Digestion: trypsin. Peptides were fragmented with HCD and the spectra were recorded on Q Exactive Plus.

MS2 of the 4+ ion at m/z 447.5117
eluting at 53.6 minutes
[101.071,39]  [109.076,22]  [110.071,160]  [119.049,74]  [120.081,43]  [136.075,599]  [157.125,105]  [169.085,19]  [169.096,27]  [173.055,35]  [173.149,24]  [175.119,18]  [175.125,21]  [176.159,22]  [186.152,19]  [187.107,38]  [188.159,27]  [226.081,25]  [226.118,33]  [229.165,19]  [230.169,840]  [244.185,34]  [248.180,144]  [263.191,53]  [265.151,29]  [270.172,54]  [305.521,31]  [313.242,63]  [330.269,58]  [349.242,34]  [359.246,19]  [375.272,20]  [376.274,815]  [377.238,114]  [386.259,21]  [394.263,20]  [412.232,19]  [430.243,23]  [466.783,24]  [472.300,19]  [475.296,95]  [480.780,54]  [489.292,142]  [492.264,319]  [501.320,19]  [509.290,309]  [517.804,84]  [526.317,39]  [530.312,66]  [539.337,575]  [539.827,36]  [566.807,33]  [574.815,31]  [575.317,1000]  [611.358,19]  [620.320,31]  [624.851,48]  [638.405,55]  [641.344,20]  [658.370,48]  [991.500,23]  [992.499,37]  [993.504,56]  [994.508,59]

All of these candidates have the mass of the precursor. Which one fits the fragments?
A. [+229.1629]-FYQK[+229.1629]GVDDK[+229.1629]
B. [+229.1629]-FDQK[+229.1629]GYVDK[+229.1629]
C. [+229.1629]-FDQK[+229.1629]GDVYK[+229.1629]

[+229.1629]-FDQK[+229.1629]GDVYK[+229.1629], candidate C.

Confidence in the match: 99%
Annotated peaks: 101.07 = immonium Q; 120.08 = immonium F; 136.08 = immonium Y; 173.06 = int. GD; 230.17 = whole tag; 270.17 = y2^2; 349.24 = a1; 359.25 = y1-NH3; 376.27 = y1; 377.24 = b1; 480.78 = b4-NH3^2; 489.29 = b4^2; 492.26 = b2; 509.29 = b5-NH3^2; 517.80 = b5^2; 530.31 = int. K[+229.1629]GD; 539.34 = y2; 566.81 = b6-NH3^2; 575.32 = b6^2; 620.32 = b3; 624.85 = b7^2; 638.41 = y3; 658.37 = int. DQK[+229.1629]G